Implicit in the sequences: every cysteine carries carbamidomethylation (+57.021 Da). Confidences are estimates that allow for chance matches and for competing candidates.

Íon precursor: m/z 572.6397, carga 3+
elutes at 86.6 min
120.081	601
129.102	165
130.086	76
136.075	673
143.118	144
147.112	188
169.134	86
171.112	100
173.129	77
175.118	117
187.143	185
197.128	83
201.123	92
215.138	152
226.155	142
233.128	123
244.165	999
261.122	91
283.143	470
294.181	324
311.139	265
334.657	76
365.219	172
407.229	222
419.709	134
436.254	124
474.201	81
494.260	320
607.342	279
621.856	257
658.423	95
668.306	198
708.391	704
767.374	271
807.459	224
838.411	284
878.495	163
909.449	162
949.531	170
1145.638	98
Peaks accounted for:
244.165 y2
708.391 y6
136.075 immonium Y
120.081 immonium F
283.143 a2
294.181 PPV internal
494.260 y4
838.411 b7
607.342 y5
767.374 b6
311.139 b2
621.856 y12++
807.459 y7
407.229 y3
668.306 b5
147.112 y1
187.143 TI-CO internal
365.219 PPVA internal
949.531 y9
129.102 y1-H2O
878.495 y8
909.449 b8
215.138 TI internal
143.118 VA-CO internal
226.155 y2-H2O
436.254 PPVAA internal
233.128 YP-CO internal
171.112 VA internal
201.123 VT internal
261.122 YP internal
169.134 PV-CO internal
197.128 PV internal
474.201 b3
173.129 VT-CO internal
130.086 y1-NH3
Proposed peptides:
#1 FYYPPVAAVTISYPK - 0.99
Mods: none
Elemental formula: C86H122N16O21
Calculated mass: 1714.8970 Da
Explained intensity: 94%
Residues whose order the peaks leave open: F1-Y2

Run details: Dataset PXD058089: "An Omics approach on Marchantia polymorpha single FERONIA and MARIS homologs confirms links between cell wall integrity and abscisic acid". The biological source of the sample is Marchantia polymorpha. Protease for the digest: trypsin. Which instrument and fragmentation? Q Exactive Plus and HCD.